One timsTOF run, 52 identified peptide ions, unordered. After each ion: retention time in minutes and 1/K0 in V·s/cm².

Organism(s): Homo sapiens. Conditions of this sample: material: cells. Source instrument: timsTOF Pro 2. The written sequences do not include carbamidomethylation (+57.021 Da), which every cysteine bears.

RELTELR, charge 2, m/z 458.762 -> 1/K0 0.797, RT 35.9 min
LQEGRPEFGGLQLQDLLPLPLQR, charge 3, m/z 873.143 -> 1/K0 0.938, RT 109.6 min
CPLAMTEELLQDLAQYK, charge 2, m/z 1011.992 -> 1/K0 1.174, RT 113.3 min
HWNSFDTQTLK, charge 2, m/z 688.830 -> 1/K0 0.939, RT 54.4 min
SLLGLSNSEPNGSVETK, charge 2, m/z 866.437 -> 1/K0 1.072, RT 68.1 min
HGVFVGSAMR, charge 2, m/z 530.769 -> 1/K0 0.831, RT 40.8 min
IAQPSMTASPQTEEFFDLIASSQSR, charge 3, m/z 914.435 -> 1/K0 1.069, RT 106.1 min
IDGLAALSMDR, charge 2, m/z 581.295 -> 1/K0 0.880, RT 78.6 min
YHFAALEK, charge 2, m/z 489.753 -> 1/K0 0.814, RT 46.0 min
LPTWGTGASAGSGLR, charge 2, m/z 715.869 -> 1/K0 0.959, RT 68.5 min
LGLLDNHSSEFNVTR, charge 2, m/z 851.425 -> 1/K0 1.049, RT 73.6 min
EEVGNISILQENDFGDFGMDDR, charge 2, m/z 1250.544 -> 1/K0 1.268, RT 103.5 min
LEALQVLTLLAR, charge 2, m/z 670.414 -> 1/K0 0.946, RT 110.1 min
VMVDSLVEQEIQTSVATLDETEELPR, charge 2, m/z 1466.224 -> 1/K0 1.409, RT 114.9 min
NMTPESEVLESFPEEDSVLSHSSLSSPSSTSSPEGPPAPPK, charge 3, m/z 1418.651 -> 1/K0 1.176, RT 98.0 min
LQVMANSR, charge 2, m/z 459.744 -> 1/K0 0.797, RT 36.9 min
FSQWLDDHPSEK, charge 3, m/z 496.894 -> 1/K0 0.759, RT 53.8 min
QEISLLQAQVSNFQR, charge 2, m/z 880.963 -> 1/K0 1.092, RT 87.8 min
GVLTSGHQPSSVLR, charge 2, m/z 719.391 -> 1/K0 1.003, RT 48.1 min
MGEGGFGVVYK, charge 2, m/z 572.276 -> 1/K0 0.866, RT 64.1 min
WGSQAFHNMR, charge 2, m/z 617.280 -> 1/K0 0.919, RT 45.7 min
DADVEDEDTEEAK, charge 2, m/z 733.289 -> 1/K0 0.966, RT 38.6 min
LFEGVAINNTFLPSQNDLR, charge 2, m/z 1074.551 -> 1/K0 1.187, RT 99.5 min
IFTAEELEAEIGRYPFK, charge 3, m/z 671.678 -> 1/K0 0.928, RT 101.5 min
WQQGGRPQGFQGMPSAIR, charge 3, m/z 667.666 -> 1/K0 0.845, RT 65.4 min
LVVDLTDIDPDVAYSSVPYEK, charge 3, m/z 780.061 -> 1/K0 0.997, RT 103.4 min
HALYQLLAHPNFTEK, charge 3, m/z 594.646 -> 1/K0 0.890, RT 73.5 min
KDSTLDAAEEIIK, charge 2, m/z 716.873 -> 1/K0 0.971, RT 69.2 min
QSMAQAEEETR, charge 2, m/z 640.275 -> 1/K0 0.899, RT 35.0 min
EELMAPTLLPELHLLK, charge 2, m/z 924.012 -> 1/K0 1.131, RT 104.4 min
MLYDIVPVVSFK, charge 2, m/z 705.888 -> 1/K0 0.990, RT 102.8 min
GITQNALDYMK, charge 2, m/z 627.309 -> 1/K0 0.928, RT 71.1 min
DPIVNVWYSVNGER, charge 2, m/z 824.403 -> 1/K0 1.040, RT 95.8 min
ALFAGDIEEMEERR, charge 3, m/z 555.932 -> 1/K0 0.825, RT 77.5 min
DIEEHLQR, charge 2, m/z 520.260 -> 1/K0 0.848, RT 38.3 min
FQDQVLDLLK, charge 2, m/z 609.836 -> 1/K0 0.971, RT 93.8 min
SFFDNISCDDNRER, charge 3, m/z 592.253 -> 1/K0 0.817, RT 64.0 min
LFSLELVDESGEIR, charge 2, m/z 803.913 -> 1/K0 1.036, RT 98.1 min
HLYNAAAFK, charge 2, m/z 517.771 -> 1/K0 0.886, RT 41.9 min
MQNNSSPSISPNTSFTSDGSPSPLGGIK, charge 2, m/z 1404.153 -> 1/K0 1.346, RT 85.8 min
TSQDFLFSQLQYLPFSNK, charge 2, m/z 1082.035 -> 1/K0 1.193, RT 109.8 min
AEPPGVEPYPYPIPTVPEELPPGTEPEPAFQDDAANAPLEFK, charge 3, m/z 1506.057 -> 1/K0 1.225, RT 108.9 min
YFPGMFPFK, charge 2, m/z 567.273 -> 1/K0 0.869, RT 95.5 min
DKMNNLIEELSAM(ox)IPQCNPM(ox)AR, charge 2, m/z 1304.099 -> 1/K0 1.294, RT 112.5 min
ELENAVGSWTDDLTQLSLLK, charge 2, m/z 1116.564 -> 1/K0 1.230, RT 111.2 min
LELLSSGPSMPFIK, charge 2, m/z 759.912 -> 1/K0 1.019, RT 98.9 min
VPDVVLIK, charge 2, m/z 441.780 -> 1/K0 0.775, RT 67.3 min
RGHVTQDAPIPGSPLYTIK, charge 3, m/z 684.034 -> 1/K0 0.850, RT 64.4 min
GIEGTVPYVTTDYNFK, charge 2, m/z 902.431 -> 1/K0 1.077, RT 88.5 min
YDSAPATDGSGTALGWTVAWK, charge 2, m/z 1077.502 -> 1/K0 1.181, RT 95.4 min
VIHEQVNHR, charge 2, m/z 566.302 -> 1/K0 0.871, RT 11.1 min
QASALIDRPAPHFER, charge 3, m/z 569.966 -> 1/K0 0.819, RT 51.1 min